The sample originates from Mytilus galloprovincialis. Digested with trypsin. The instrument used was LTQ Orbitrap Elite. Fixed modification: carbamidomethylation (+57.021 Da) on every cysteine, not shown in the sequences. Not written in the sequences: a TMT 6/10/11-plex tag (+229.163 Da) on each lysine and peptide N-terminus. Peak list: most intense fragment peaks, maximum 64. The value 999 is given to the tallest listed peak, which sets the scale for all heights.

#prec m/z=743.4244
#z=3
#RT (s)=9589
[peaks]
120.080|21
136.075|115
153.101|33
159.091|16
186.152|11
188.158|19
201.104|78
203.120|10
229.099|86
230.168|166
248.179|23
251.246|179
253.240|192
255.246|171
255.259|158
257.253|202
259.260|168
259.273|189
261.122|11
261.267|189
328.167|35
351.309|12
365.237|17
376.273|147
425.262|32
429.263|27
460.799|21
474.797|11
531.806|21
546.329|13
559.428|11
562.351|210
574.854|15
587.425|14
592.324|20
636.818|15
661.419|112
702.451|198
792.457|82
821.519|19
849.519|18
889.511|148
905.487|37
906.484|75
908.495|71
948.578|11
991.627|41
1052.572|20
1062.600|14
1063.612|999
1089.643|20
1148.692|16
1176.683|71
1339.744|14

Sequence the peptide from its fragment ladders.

A neutral mass of 2227.251 Da follows from the precursor at m/z 743.4244 with charge 3+.

y ladder (C-terminus first), start = water + proton (19.018):
y1 376.273: +357.255 = K(+229.16)
y2 562.351: +186.078 = W
y3 661.419: +99.068 = V
y4 792.457: +131.038 = M
y5 889.511: +97.054 = P
y6 1052.572: +163.061 = Y
Subtracting the last y ion from MH+: 1175.69 = a gap of unknown composition

The b series is read from the N-terminus and starts from a proton (1.007):
b1 587.425: +586.418 = K(+229.16) with the terminal +229.16
b2 702.451: +115.026 = D
b3 849.519: +147.068 = F
b4 948.578: +99.059 = V
b5 1063.612: +115.034 = D

From b 1063.612, y 1052.572 and the neutral mass: 113.08 = L/I

The spectrum matches KDFVDIYPMVWK, whose calculated mass is 2227.268 Da. The mass differences alone cannot distinguish L from I.

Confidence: near certain
Peak annotations: 1063.612 = b(5); 562.351 = y(2); 702.451 = b(2); 230.168 = tag ion; 889.511 = y(5); 376.273 = y(1); 136.075 = imm. Y; 661.419 = y(3); 229.099 = int PM; 792.457 = y(4); 201.104 = int PM-28; 328.167 = int PMV; 425.262 = b(3)^2; 120.080 = imm. F; 1052.572 = y(6); 821.519 = a(3); 849.519 = b(3); 159.091 = imm. W; 587.425 = b(1); 559.428 = a(1); 261.122 = int YP; 474.797 = b(4)^2; 948.578 = b(4)